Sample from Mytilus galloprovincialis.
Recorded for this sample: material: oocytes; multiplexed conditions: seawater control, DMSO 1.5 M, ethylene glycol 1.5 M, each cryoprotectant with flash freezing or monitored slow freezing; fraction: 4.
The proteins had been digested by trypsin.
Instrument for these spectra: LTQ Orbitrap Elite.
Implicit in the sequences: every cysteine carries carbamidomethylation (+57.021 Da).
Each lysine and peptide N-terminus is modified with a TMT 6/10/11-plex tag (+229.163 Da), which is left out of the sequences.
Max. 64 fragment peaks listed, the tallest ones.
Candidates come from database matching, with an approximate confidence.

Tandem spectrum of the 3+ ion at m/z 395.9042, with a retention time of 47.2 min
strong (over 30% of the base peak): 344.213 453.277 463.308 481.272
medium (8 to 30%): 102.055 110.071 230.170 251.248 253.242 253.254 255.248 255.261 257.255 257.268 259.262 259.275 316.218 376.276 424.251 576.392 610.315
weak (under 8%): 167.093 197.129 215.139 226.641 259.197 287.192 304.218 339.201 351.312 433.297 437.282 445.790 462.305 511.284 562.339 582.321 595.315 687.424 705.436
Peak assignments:
m/z 376.276: y(1)
m/z 463.308: y(2)
m/z 576.392: y(3)
m/z 705.436: y(4)
m/z 287.192: b(1)
m/z 344.213: b(2)
m/z 481.272: b(3)
m/z 610.315: b(4)
m/z 687.424: y(4)-H2O
m/z 259.197: a(1)
m/z 316.218: a(2)
m/z 453.277: a(3)
m/z 582.321: a(4)
m/z 102.055: Imm-E
m/z 110.071: Imm-H
m/z 230.170: intact tag
Hits:
1. GGHELSK (prob. 99%)
PTMs: only the fixed ones; Formula: C46[13C]8H90N12[15N]2O15; Precursor error: -1.0 ppm; Intensity explained: 66%; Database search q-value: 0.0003